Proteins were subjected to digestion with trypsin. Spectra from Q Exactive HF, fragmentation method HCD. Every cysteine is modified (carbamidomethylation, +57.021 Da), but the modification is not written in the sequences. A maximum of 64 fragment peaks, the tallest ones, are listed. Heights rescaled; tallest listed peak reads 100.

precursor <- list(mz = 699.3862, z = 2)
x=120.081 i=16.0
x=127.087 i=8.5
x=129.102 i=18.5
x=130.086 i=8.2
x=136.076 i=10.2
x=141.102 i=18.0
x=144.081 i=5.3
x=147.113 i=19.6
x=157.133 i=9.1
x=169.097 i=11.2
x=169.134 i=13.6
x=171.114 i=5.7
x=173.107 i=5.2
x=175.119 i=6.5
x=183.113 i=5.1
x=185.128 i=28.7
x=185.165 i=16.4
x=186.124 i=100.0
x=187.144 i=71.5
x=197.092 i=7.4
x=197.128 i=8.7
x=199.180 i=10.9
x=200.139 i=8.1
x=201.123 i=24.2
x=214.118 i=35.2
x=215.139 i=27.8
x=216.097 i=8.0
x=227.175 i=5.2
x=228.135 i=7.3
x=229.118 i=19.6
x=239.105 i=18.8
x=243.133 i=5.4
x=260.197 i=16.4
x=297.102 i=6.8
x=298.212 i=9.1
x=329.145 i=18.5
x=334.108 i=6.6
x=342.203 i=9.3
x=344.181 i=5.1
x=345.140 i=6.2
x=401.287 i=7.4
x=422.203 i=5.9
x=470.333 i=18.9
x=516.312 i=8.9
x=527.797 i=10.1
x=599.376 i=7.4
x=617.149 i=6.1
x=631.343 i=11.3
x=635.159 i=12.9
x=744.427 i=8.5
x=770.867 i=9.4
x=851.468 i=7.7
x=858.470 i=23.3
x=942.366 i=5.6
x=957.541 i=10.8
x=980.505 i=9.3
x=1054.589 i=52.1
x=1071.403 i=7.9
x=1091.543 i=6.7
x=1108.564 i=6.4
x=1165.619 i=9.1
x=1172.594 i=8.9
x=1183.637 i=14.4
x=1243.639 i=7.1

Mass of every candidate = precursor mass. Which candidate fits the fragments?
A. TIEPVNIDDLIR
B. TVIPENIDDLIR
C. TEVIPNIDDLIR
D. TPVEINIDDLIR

A, which is TIEPVNIDDLIR. Matched b and y fragment ions: 12 for A, 7 for B, 6 for C and 6 for D.

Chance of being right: 99%
Fragment ions:
a2 187.144
y9 1054.589
b2 215.139
y7 858.470
y10 1183.637
y5 631.343
y8 957.541
y9²⁺ 527.797
int DLI 342.203
y10-H2O 1165.619
y4 516.312
b2-H2O 197.128
y6 744.427
y3 401.287
y1 175.119
b3 344.181